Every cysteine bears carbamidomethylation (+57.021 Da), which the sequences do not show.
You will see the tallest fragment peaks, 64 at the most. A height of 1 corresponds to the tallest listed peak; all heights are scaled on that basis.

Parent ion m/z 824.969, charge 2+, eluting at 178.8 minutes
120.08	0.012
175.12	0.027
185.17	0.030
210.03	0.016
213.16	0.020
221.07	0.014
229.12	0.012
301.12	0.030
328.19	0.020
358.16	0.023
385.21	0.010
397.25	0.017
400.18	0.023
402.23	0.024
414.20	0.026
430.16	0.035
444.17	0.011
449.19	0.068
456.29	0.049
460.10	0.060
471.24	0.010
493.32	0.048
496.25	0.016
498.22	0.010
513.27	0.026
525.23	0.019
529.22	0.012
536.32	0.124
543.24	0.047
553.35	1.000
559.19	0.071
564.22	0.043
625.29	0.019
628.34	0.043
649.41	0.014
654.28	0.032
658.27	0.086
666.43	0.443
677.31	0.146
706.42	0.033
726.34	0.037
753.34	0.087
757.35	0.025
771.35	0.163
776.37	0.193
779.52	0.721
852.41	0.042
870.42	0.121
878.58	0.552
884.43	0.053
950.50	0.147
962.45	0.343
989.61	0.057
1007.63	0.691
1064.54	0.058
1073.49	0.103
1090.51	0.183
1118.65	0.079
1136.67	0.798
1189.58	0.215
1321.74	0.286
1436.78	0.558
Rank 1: VLDGQEEVILPPALR - 99%
Modified residues: none | Elemental formula: C74H125N19O23 | Theoretical neutral mass: 1647.9196 Da | Share of listed intensity explained: 74% | Backbone bonds with an ion: 11 of 14 | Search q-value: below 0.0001 | Precursor neutral mass: 1647.923 Da
Fragment ions: 553.35 y5; 1136.67 y10; 779.52 y7; 1007.63 y9; 1436.78 y13; 878.58 y8; 666.43 y6; 1321.74 y12; 771.35 b7; 536.32 y5-NH3; 870.42 b8; 753.34 b7-H2O; 1118.65 y10-H2O; 989.61 y9-H2O; 456.29 y4; 852.41 b8-H2O; 430.16 internal DGQE; 301.12 internal DGQ; 185.17 a2; 175.12 y1; 414.20 internal LDGQ; 513.27 b5; 358.16 internal EEV; 213.16 b2; 328.19 b3; 625.29 b6-NH3; 496.25 b5-NH3; 649.41 y6-NH3; 229.12 internal LD; 444.17 internal GQEE; 471.24 internal EEVI; 385.21 b4

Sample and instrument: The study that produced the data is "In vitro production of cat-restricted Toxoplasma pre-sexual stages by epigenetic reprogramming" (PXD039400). The study covers Homo sapiens and Toxoplasma gondii RH. Sample details: strain: RH AP2XII-1 mAID / AP2XI-2 mAID; material: infected human foreskin fibroblast cells; genotype: AP2XII-1 and AP2XI-2 conditional double knockdown (auxin-inducible degron); treatment: indole-3-acetic acid (AP2 depletion); time: 48 h; medium: DMEM with 10% fetal bovine serum. Digestion of the proteins employed trypsin. Data were collected on Q Exactive HF.